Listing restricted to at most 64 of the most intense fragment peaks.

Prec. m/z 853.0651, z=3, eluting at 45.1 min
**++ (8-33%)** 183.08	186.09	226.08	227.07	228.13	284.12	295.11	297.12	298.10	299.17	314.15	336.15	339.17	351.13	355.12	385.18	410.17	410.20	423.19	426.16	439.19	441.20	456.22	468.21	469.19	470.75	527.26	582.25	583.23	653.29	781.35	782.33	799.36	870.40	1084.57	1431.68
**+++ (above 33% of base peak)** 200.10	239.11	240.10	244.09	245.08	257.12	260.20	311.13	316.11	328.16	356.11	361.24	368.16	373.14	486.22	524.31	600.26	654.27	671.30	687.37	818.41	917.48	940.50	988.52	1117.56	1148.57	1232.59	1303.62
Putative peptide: QDELNAQAQQQADEAVMYYTLK
Posterior probability: 0.99
Modifications: none
Molecular formula: C109H169N29O40S
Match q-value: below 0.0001
Protein's organism: Aliivibrio salmonicida
Measured neutral mass: 2556.173 Da
Residues the ladder does not order: Q1-D2, L21-K22
Labelled peaks:
* 260.20 = y2
* 361.24 = y3
* 524.31 = y4
* 687.37 = y5
* 818.41 = y6
* 917.48 = y7
* 988.52 = y8
* 1117.56 = y9
* 1232.59 = y10
* 1303.62 = y11
* 1431.68 = y12
* 244.09 = b2
* 373.14 = b3
* 486.22 = b4
* 600.26 = b5
* 671.30 = b6
* 799.36 = b7
* 870.40 = b8
* 226.08 = b2-H2O
* 227.07 = b2-NH3
* 355.12 = b3-H2O
* 356.11 = b3-NH3
* 468.21 = b4-H2O
* 469.19 = b4-NH3
* 582.25 = b5-H2O
* 583.23 = b5-NH3
* 653.29 = b6-H2O
* 654.27 = b6-NH3
* 781.35 = b7-H2O
* 782.33 = b7-NH3
* 186.09 = int(NA)
* 200.10 = int(AQ)
* 228.13 = int(LN)
* 245.08 = int(DE)
* 257.12 = int(QQ)
* 295.11 = int(MY)
* 298.10 = int(ADE-H2O)
* 299.17 = int(LNA)
* 314.15 = int(NAQ)
* 316.11 = int(ADE)
* 328.16 = int(QAQ)
* 385.18 = int(QQQ)
* 456.22 = int(QAQQ)

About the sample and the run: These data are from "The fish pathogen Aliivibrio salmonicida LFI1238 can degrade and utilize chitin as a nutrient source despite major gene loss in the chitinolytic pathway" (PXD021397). Biological source: Aliivibrio salmonicida LFI1238. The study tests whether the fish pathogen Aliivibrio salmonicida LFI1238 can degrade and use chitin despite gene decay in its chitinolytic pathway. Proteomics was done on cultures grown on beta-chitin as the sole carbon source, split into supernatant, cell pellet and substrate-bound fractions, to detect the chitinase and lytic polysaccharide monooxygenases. Sample conditions: strain: LFI1238; medium: minimal medium with 1% beta-chitin as sole carbon source; time: mid-exponential phase. The proteins were cleaved with trypsin. MS instrument: Q Exactive | fragmentation: HCD.